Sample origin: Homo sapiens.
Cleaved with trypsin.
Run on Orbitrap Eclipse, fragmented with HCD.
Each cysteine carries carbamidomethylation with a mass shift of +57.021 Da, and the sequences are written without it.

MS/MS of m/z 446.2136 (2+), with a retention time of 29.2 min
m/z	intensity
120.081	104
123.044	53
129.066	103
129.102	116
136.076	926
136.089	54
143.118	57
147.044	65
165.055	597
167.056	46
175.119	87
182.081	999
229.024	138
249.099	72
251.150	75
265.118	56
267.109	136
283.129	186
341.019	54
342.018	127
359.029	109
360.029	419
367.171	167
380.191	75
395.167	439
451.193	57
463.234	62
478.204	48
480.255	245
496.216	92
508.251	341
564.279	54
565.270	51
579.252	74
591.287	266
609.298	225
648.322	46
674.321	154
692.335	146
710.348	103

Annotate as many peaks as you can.
182.081 (y1), 283.129 (y2), 129.066 (b2), 395.167 (b4), 508.251 (b5), 609.298 (b6), 710.348 (b7), 265.118 (y2-H2O), 591.287 (b6-H2O), 692.335 (b7-H2O), 367.171 (a4), 480.255 (a5), 249.099 (internal EH-H2O), 251.150 (internal HI), 267.109 (internal EH), 380.191 (internal EHI), 136.076 (immonium Y)

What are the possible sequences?
GAEHITTY
Certainty: 0.99

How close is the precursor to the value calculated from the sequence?
Calc. m/z 446.2140, error -0.8 ppm.

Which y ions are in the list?
y1 and y2.